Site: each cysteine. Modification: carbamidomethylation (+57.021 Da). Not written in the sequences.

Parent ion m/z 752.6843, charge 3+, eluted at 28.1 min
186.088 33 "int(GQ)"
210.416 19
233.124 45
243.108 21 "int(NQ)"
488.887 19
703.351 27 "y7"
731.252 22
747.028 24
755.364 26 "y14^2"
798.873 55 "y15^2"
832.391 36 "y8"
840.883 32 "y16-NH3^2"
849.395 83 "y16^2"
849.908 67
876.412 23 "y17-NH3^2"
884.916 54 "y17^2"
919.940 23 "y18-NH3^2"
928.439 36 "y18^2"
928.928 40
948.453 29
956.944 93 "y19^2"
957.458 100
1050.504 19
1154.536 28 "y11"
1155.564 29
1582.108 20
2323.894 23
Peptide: TGGQGSATSINQANHEANAQGSR
P(correct): 0.90
Not ruled out: none close
Monoisotopic mass: 2255.0275 Da

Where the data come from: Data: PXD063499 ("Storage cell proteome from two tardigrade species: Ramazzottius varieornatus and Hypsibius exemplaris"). The study covers Ramazzottius varieornatus and Hypsibius exemplaris. Conditions of this sample: material: storage cells; treatment: starved 48 h. The peptides come from proteins digested with trypsin. The mass spectrometer used was Orbitrap Exploris 480, with HCD as the fragmentation method.